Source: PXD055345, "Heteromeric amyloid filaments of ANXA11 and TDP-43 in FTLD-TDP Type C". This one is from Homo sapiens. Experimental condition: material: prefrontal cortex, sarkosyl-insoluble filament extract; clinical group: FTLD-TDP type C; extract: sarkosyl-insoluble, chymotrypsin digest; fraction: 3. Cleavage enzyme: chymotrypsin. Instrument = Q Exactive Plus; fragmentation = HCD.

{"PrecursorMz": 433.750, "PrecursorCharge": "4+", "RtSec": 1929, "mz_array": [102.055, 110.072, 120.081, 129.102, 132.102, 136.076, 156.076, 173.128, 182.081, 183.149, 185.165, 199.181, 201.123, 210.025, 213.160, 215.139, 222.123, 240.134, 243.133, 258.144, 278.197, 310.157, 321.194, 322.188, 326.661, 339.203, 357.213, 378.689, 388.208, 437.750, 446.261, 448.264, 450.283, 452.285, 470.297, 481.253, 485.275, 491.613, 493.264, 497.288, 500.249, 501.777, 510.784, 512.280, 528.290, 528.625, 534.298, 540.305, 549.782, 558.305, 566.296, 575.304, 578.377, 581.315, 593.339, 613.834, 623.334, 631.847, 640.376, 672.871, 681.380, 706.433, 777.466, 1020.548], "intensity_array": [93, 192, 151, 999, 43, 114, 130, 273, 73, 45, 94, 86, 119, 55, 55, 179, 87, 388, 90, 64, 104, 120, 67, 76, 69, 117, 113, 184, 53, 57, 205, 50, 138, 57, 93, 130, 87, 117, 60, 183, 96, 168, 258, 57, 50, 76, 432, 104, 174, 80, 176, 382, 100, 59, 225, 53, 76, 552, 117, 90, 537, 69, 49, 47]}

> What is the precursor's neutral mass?
Evaluating 4 × (m/z − 1.00728) gives 1730.971 Da.

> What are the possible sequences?
LEKVLEENAQKKRF, 99%

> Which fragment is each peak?
322.188 y2+, 450.283 y3+, 578.377 y4+, 706.433 y5+, 777.466 y6+, 446.261 y7++, 510.784 y8++, 575.304 y9++, 631.847 y10++, 681.380 y11++, 497.288 y12+++, 540.305 y13+++, 243.133 b2+, 470.297 b4+, 437.750 y7-NH3++, 501.777 y8-H2O++, 566.296 y9-H2O++, 623.334 y10-NH3++, 672.871 y11-NH3++, 452.285 b4-H2O+, 215.139 a2+, 185.165 int(VL-CO), 213.160 int(VL), 240.134 int(EK-H2O), 258.144 int(EK), 339.203 int(EKV-H2O), 357.213 int(EKV), 102.055 imm E, 120.081 imm F

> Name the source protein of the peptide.
Vam6/Vps39-like protein (VPS39, Q96JC1), residues 804 to 817.

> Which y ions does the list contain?
y2, y3, y4, y5, y6, y7, y8, y9, y10, y11, y12 and y13.